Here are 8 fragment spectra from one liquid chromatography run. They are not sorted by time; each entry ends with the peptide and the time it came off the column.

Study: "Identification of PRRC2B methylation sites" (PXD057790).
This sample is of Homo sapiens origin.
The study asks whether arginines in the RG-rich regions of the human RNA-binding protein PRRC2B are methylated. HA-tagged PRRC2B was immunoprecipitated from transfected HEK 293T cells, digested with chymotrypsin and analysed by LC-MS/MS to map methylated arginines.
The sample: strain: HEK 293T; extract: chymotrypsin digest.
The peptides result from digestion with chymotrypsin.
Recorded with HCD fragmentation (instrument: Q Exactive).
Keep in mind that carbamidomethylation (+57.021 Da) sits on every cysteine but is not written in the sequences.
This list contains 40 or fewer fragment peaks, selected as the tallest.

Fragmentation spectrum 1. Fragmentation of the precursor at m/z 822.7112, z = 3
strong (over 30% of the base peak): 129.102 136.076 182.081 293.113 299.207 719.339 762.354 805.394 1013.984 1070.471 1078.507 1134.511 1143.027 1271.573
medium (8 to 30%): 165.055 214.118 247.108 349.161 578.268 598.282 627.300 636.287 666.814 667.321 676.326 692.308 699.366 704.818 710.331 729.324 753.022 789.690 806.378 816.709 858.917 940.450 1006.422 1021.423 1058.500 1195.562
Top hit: VGGIKEDTEEHHLRDYFEEY [near certain, 99%]
Marked peaks:
ion	m/z
y1	182.081
y7	1021.423
y8	1134.511
y9	1271.573
y9++	636.287
y10++	704.818
y15++	1006.422
y16++	1070.471
y19+++	789.690
b3	214.118
b7	699.366
b10	1058.500
b11	1195.562
b11++	598.282
b12++	666.814
b15++	858.917
b16++	940.450
b17++	1013.984
b18++	1078.507
b19++	1143.027
y2-H2O	293.113
a2	129.102
parent-H2O+++	816.709
GIK internal	299.207
imm Y	136.076
b12++ 13C	667.321
RT: 39.5 min

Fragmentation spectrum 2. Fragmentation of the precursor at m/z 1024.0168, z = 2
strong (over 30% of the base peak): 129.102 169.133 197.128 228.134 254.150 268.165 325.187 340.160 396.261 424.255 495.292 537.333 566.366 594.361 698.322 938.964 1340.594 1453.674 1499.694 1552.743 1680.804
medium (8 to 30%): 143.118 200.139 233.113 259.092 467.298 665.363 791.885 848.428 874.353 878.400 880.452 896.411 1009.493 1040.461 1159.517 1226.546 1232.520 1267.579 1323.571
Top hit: GLPVGAVINCADNTGAKNLY [near certain, 99%]
Marked peaks:
ion	m/z
y6	665.363
y8	880.452
y11	1226.546
y12	1340.594
y13	1453.674
y14	1552.743
y16	1680.804
y18++	938.964
b3	268.165
b5	424.255
b6	495.292
b7	594.361
y12-NH3	1323.571
a2	143.118
a5	396.261
a6	467.298
a7	566.366
PV-CO internal	169.133
PV internal	197.128
AK internal	200.139
IN internal	228.134
PVG internal	254.150
PVGA internal	325.187
RT: 48.1 min

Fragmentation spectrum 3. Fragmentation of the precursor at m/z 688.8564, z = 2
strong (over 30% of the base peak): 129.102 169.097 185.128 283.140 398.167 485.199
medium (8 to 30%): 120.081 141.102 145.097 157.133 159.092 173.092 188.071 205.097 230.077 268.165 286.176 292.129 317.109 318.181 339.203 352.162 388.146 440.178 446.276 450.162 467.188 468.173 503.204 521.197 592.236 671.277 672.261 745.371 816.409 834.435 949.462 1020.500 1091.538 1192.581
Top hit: LATAADDSSVKLW [near certain, 99%]
Marked peaks:
ion	m/z
y1	205.097
y2	318.181
y3	446.276
y7	834.435
y8	949.462
y9	1020.500
y10	1091.538
y11	1192.581
b2	185.128
b3	286.176
b3-H2O	268.165
b4-H2O	339.203
a2	157.133
imm W	159.092
RT: 45.1 min

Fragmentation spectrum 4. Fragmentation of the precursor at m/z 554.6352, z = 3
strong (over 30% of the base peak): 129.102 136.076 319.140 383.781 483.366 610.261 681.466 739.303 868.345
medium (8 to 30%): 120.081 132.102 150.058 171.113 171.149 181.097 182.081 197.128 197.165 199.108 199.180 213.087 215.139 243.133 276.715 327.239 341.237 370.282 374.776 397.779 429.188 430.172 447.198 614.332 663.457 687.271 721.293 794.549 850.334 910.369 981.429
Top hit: KKIIPTLEEYQHY [near certain, 99%]
Marked peaks:
ion	m/z
y1	182.081
y2	319.140
y3	447.198
y4	610.261
y5	739.303
y6	868.345
y7	981.429
b2++	129.102
b3	370.282
b4	483.366
b6	681.466
b6++	341.237
b7	794.549
b7++	397.779
y3-H2O	429.188
y3-NH3	430.172
y5-H2O	721.293
y6-H2O	850.334
b6-H2O	663.457
PT-CO internal	171.113
PT-H2O internal	181.097
TL-H2O internal	197.128
PT internal	199.108
TL internal	215.139
LE internal	243.133
imm Y	136.076
RT: 36.2 min

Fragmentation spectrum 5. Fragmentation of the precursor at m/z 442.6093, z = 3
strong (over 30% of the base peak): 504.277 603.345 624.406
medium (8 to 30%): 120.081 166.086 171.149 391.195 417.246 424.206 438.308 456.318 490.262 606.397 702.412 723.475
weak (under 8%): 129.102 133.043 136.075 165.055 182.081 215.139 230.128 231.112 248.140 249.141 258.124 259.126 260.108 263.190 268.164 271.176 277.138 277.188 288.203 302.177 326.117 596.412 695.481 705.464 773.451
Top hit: KLITPAVVSERL [near certain, 99%]
Marked peaks:
ion	m/z
y2	288.203
y3	417.246
y4	504.277
y5	603.345
y5++	302.177
y6	702.412
y7	773.451
b4	456.318
b5++	277.188
b6	624.406
b7	723.475
y2-NH3	271.176
b4-H2O	438.308
b6-H2O	606.397
b7-H2O	705.464
a6	596.412
a7	695.481
IT internal	215.139
PAV internal	268.164
RT: 41.7 min

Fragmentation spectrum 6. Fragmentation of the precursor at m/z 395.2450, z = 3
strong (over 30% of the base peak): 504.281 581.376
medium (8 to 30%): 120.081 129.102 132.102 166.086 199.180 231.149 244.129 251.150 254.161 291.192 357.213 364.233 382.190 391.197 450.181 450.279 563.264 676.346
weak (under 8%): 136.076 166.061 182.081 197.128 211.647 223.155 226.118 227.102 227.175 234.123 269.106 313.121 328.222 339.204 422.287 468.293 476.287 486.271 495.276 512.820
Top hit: KDLFVPRPVL [near certain, 99%]
Marked peaks:
ion	m/z
y1	132.102
y3	328.222
y5	581.376
y5++	291.192
b2	244.129
b3	357.213
b4	504.281
b2-H2O	226.118
b2-NH3	227.102
b3-H2O	339.204
b4-H2O	486.271
a4	476.287
VP internal	197.128
PR internal	254.161
VPRP internal	450.279
imm F	120.081
RT: 44.7 min

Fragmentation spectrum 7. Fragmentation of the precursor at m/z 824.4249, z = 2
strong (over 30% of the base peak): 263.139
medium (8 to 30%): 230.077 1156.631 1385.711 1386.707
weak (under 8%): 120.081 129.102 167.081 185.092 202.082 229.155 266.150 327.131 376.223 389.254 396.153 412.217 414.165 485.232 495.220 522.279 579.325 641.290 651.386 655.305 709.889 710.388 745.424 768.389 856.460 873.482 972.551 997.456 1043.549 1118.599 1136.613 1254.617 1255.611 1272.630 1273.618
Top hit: NDPSVQQDIKFLPF [near certain, 99%]
Marked peaks:
ion	m/z
y2	263.139
y3	376.223
y5	651.386
y12++	709.889
b2	230.077
b3	327.131
b4	414.165
b6	641.290
b9	997.456
b11	1272.630
b12	1385.711
y9-NH3	1118.599
b4-H2O	396.153
b5-H2O	495.220
b11-H2O	1254.617
b11-NH3	1255.611
a2	202.082
PS-H2O internal	167.081
PS internal	185.092
IKF internal	389.254
PSVQ internal	412.217
PSVQQD internal	655.305
imm F	120.081
y12++ 13C	710.388
b12 13C	1386.707
RT: 58.2 min

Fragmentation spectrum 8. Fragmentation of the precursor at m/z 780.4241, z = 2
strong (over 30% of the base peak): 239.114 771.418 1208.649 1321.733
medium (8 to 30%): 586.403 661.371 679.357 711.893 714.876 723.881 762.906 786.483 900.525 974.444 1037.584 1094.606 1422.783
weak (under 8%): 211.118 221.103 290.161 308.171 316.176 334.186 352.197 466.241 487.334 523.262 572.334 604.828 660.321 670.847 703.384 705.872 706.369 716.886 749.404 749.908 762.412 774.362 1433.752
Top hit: HTINGHNAEVRKAL [near certain, 99%]
Marked peaks:
ion	m/z
y4	487.334
y5	586.403
y7	786.483
y8	900.525
y9	1037.584
y10	1094.606
y11	1208.649
y11++	604.828
y12	1321.733
y12++	661.371
y13	1422.783
y13++	711.893
b2	239.114
b3	352.197
b4	466.241
b5	523.262
b6	660.321
b7	774.362
b9	974.444
b12++	679.357
b13++	714.876
y13-NH3++	703.384
b2-H2O	221.103
b3-H2O	334.186
b12-NH3++	670.847
b13-H2O++	705.872
b13-NH3++	706.369
a2	211.118
parent-H2O++	771.418
RT: 21.1 min